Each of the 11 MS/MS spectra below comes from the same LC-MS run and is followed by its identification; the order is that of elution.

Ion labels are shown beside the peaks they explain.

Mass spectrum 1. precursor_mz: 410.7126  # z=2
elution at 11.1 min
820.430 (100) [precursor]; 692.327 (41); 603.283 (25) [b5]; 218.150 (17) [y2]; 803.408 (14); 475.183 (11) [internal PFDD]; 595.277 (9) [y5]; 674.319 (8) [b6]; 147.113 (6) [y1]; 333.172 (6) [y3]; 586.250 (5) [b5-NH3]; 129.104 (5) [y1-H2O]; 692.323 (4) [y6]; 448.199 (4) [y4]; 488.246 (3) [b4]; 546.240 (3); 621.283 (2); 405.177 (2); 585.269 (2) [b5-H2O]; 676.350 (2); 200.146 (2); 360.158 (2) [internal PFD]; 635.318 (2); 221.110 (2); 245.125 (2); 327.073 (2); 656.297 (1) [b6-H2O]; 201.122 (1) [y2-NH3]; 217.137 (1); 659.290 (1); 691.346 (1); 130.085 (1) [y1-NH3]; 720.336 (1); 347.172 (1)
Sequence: KPFDDAK [99%]
Modified residues: none | Explained intensity: 73% | Order taken from the database: none

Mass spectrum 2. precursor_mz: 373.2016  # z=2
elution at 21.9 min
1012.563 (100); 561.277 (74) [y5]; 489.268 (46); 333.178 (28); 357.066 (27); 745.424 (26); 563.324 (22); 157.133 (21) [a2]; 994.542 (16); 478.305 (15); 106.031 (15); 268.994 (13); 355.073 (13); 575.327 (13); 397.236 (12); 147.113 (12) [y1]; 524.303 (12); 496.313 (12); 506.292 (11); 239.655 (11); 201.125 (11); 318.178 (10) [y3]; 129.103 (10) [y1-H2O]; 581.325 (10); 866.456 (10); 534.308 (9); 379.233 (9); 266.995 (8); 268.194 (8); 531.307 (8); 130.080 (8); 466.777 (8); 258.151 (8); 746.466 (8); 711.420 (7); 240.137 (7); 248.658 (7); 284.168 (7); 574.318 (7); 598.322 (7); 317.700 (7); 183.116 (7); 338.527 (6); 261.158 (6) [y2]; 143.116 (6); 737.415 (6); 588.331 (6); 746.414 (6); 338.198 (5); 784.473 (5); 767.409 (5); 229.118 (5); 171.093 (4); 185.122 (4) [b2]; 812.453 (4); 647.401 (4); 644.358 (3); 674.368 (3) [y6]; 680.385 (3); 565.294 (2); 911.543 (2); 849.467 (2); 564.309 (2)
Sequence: AIGWGNK [99%]
Modified residues: none | Explained intensity: 18% | Order taken from the database: G3-W4

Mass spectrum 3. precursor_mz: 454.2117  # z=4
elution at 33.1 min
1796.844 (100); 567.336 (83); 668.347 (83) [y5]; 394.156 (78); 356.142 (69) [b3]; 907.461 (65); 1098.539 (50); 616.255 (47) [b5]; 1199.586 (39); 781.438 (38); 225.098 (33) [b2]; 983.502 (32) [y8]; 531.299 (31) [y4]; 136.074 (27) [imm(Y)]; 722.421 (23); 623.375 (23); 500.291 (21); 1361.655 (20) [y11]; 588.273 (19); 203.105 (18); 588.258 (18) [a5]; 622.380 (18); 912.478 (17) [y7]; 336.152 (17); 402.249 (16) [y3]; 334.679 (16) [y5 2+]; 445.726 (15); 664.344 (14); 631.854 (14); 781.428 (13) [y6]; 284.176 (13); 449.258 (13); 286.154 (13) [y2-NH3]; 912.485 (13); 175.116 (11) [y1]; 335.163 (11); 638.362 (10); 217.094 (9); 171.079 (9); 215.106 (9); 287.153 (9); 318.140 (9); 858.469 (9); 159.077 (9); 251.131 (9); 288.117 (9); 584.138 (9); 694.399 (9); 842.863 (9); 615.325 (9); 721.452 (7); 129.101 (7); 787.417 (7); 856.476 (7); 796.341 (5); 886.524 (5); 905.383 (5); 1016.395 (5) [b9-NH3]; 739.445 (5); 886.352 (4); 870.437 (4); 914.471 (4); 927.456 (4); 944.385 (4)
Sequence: SHMPYTNAMIHEVQR [90%]
Modified residues: none | Explained intensity: 34% | Order taken from the database: S1-H2, T6-N7, V13-Q14

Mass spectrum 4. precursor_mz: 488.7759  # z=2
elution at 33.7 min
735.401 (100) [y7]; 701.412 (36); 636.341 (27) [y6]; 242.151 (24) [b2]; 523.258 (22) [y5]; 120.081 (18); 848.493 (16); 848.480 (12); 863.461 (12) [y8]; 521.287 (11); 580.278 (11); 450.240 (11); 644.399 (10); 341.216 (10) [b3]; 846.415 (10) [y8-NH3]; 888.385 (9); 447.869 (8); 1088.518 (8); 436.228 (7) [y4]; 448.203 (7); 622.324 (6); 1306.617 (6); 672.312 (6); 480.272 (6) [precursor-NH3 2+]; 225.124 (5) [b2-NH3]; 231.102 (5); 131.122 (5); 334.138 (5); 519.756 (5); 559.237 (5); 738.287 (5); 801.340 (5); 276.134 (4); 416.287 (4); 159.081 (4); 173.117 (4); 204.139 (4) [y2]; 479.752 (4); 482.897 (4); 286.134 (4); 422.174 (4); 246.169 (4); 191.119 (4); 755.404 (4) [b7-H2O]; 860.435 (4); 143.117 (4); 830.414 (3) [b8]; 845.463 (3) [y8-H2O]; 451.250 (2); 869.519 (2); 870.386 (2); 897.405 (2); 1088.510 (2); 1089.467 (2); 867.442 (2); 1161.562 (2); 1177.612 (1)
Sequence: IQVLSMTGK [99%]
Modified residues: none | Explained intensity: 46% | Order taken from the database: M6-T7
Likely also present: GTFASLSELHC(cam)DK/3 at m/z 488.89, with b2 at 159.081, y3 at 422.174, y4 at 559.237, y5 at 672.312, y7 at 888.385, y9 at 1088.510, y11 at 1306.617

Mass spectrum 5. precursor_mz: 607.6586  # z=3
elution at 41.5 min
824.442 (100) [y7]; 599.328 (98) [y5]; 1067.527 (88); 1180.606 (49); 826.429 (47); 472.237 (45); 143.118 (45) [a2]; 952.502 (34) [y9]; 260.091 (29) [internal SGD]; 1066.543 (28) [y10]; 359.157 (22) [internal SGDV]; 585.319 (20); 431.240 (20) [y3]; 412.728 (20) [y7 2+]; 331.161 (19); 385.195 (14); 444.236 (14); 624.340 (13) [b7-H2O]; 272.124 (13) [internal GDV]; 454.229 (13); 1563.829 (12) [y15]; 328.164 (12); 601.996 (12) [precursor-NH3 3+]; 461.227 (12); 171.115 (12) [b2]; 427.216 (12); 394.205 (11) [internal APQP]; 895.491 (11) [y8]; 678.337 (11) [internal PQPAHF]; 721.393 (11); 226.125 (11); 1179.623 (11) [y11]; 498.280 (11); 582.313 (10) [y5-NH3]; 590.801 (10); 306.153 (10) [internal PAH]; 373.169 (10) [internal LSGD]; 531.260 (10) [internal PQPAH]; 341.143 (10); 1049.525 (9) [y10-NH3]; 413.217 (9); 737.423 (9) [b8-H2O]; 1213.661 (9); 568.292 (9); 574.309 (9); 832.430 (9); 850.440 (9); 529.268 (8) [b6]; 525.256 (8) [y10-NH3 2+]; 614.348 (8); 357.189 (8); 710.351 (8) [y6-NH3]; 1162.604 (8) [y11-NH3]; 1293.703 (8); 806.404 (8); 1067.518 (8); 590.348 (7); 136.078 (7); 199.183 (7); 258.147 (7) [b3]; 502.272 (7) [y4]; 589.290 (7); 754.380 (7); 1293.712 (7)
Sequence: GLSGDVLINGAPQPAHFK [99%]
Modified residues: none | Explained intensity: 53% | Order taken from the database: G1-L2, G4-V6, P12-Q13, H16-K18

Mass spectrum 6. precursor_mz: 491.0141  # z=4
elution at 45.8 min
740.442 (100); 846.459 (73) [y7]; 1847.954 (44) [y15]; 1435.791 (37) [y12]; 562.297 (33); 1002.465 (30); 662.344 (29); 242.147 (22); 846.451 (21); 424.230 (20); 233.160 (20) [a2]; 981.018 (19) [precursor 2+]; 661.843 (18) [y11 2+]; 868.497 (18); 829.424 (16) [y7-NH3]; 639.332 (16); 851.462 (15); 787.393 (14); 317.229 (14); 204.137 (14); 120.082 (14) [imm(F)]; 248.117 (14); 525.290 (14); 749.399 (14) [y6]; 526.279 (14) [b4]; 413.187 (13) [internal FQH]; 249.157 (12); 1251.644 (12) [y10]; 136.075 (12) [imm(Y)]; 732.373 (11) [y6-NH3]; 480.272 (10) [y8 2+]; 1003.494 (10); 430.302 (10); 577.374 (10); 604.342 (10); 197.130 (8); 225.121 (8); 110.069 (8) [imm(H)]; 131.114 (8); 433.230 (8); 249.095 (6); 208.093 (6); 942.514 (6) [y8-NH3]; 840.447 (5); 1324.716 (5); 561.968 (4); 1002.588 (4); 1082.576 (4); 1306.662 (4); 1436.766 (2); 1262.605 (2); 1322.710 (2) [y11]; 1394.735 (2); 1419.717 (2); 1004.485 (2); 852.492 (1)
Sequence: LFQHIAEYLPSYARPR [90%]
Modified residues: none | Explained intensity: 40% | Order taken from the database: F2-H4, E7-Y8, S11-R16

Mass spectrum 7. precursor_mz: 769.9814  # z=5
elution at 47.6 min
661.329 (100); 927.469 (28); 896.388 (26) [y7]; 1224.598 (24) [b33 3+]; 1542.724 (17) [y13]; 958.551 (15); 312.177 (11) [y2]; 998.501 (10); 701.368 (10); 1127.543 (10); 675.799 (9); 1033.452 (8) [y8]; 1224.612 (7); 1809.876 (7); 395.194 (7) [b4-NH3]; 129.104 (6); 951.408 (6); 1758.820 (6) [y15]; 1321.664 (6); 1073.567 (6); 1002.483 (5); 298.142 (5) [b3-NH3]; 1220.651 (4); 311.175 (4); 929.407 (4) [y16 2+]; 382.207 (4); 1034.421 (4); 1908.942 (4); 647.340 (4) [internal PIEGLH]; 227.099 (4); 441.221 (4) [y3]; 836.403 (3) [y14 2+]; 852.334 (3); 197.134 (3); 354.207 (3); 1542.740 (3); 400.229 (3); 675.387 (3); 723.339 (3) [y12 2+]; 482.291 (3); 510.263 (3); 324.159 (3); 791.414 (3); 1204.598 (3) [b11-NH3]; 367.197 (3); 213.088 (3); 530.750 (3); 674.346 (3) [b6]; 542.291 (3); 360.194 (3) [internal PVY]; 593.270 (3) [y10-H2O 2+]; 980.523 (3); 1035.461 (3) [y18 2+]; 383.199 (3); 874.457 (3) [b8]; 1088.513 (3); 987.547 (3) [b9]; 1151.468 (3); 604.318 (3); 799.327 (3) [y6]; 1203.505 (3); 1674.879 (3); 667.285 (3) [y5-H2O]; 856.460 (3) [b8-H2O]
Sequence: EGKPVYISLPHFLHASPDVSEPIEGLHPNEDEHR [99%]
Modified residues: none | Explained intensity: 32% | Order taken from the database: E1-Y6, I7-S8, P10-S16, P17-D18, I23-L26, N29-D31

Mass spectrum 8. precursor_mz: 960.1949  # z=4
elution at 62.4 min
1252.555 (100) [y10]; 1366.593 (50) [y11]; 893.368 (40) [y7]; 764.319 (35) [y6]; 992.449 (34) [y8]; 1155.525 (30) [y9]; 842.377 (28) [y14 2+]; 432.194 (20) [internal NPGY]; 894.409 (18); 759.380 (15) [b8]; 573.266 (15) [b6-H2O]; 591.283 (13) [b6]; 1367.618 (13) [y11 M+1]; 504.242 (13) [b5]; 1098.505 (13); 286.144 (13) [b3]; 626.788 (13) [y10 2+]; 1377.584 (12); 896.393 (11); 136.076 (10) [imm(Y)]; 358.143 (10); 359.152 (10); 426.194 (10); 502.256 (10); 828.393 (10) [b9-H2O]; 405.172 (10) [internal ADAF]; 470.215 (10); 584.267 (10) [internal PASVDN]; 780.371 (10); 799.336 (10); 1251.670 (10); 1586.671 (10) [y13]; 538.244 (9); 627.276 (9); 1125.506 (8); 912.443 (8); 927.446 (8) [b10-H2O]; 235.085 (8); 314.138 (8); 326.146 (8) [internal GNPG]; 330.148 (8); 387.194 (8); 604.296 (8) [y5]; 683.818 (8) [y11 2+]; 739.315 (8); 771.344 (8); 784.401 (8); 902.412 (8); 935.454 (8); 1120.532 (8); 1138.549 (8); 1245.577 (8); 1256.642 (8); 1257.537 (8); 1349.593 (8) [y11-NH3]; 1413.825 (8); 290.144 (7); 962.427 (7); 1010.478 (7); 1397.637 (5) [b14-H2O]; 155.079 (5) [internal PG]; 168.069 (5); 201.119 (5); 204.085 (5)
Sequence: VADAFSPASVDNQLNAQLAAGNPGYNPYVEC(cam)QDSVR [90%]
Modified residues: carbamidomethylation on C31 | Explained intensity: 62% | Order taken from the database: V1-D3, A4-F5, P7-A8, S9-N22, G24-Y25, Q32-R36

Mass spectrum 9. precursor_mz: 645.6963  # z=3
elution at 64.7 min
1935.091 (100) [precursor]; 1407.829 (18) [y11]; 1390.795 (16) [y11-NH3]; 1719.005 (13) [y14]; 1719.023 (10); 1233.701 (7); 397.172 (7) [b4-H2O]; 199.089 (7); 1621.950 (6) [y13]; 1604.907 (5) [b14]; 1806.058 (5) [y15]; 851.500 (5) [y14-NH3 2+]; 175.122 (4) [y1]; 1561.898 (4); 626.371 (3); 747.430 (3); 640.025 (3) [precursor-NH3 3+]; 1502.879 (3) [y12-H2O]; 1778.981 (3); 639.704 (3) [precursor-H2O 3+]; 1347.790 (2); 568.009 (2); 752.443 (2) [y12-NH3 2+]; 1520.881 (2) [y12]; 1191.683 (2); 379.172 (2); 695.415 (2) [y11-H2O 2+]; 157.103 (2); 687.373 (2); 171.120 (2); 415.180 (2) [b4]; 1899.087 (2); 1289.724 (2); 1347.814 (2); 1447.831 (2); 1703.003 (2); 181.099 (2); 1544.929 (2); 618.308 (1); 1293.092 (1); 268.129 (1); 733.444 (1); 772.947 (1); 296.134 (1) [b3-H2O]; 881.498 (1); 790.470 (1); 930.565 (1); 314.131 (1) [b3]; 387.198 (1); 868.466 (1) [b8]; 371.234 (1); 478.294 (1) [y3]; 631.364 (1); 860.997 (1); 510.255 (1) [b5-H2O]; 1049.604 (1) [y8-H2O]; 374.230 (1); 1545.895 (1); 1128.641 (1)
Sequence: (ac)-SSPTIPSRLYSLLFRR [99%]
Modified residues: acetylation on the N-terminus | Explained intensity: 71% | Order taken from the database: P6-R8, L9-L13

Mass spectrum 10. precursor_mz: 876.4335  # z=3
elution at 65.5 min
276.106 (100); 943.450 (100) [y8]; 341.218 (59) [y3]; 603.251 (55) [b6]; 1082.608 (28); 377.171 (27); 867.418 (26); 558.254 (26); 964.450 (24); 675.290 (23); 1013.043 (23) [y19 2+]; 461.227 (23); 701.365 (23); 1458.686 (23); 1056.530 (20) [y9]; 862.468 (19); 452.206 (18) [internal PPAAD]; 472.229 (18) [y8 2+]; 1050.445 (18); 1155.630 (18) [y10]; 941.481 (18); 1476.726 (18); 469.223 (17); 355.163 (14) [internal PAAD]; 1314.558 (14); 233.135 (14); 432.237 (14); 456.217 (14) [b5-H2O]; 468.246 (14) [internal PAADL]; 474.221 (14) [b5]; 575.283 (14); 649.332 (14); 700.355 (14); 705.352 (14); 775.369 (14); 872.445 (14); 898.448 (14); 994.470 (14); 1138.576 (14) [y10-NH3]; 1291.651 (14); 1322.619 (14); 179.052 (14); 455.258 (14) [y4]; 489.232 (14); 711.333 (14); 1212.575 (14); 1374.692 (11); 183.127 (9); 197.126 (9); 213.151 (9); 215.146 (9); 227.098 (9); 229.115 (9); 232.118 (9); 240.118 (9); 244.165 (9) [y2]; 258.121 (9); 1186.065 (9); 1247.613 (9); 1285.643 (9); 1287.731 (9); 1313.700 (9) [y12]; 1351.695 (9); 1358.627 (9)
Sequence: ASDSLEPPAADLFTGVLPNNYNPPK [90%]
Modified residues: none | Explained intensity: 34% | Order taken from the database: A1-L5, P7-F13, T14-G15, P18-Y21, P24-K25

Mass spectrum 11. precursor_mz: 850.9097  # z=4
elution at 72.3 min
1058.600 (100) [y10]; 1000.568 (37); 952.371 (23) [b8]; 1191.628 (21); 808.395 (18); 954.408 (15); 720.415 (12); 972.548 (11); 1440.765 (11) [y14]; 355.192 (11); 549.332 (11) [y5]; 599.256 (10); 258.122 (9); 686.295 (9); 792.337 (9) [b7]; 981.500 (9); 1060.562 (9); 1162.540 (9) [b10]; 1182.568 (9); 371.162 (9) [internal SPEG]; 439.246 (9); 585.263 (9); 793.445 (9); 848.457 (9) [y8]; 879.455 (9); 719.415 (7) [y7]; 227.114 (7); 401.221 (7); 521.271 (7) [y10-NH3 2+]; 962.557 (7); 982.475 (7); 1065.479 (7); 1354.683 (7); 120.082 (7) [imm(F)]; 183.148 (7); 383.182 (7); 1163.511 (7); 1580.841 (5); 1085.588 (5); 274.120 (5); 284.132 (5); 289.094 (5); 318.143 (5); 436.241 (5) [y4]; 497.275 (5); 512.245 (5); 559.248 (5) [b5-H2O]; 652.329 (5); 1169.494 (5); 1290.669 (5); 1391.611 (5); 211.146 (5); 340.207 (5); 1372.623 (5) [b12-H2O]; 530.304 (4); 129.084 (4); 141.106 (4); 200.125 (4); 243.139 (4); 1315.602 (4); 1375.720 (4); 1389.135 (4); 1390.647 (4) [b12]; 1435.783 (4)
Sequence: FC(cam)TPASQC(cam)PIIDPAWESPEGVPIEGIIFGGR [90%]
Modified residues: carbamidomethylation on C2 and carbamidomethylation on C8 | Explained intensity: 36% | Order taken from the database: F1-Q7, P9-I10, I11-D12, P13-S17, P18-V21, P22-I23, G25-I26, F28-R31

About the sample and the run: The protease used was trypsin.